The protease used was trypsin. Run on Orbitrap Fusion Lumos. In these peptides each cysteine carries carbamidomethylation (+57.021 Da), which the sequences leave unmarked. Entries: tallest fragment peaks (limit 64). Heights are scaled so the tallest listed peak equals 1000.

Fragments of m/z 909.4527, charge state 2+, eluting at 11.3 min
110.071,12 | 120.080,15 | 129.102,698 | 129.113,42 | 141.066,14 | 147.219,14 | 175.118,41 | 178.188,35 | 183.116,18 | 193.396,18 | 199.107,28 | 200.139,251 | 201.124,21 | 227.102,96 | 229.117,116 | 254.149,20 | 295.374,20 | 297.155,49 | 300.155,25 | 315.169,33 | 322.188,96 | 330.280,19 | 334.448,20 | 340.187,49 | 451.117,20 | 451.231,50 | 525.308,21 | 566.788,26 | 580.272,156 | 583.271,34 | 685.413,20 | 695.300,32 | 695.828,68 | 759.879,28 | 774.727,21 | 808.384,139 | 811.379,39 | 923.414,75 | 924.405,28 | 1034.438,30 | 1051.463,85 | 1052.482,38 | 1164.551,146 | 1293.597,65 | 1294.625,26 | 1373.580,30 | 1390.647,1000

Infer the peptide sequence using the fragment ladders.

Converting the precursor at m/z 909.4527 (2+) to neutral mass gives 1816.891 Da.

The y ions, taken from the C-terminus, build up from water plus a proton (19.018):
y1 175.118: +156.100 = R
y2 322.188: +147.070 = F
y3 451.231: +129.043 = E
y4 580.272: +129.041 = E
y5 695.300: +115.028 = D
y6 808.384: +113.084 = L/I
y7 923.414: +115.030 = D
y8 1051.463: +128.049 = Q
y9 1164.551: +113.088 = L/I
y10 1293.597: +129.046 = E
y11 1390.647: +97.050 = P
From the final y ion to the full peptide (MH+): 427.25 = a gap, not read here

Stepping through the b ions from the N-terminus, beginning from a proton (1.007):
b2 229.117: +228.110 = tentatively D + L/I, or E + V, or M + P, order unknown
b3 300.155: +71.038 = A
b5 525.308: +225.153 = tentatively K + P, order unknown

Given the precursor mass, the b ion at 300.155 and the y ion at 1390.647 break bonds that are 128.10 apart: K

Combined: [gap 228.110]AKPELQDLDEEFR. These steps give only the mass of each gap. L stands for leucine or isoleucine, which have the same mass.

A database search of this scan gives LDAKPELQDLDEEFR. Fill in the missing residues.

LD weighs 228.111, for the gap of 228.110.
The peptide's calculated mass is 1816.884 Da.

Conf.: confident
Marked peaks:
* 120.080 = immonium F
* 129.113 = immonium R
* 175.118 = y1
* 199.107 = internal PE-CO
* 200.139 = internal AK
* 201.124 = a2
* 227.102 = internal PE
* 229.117 = b2
* 300.155 = b3
* 315.169 = internal DAK
* 322.188 = y2
* 340.187 = internal PEL
* 451.231 = y3
* 525.308 = b5
* 580.272 = y4
* 583.271 = internal PELQD
* 695.300 = y5
* 695.828 = y11^2
* 759.879 = y12^2
* 808.384 = y6
* 923.414 = y7
* 1034.438 = y8-NH3
* 1051.463 = y8
* 1164.551 = y9
* 1293.597 = y10
* 1390.647 = y11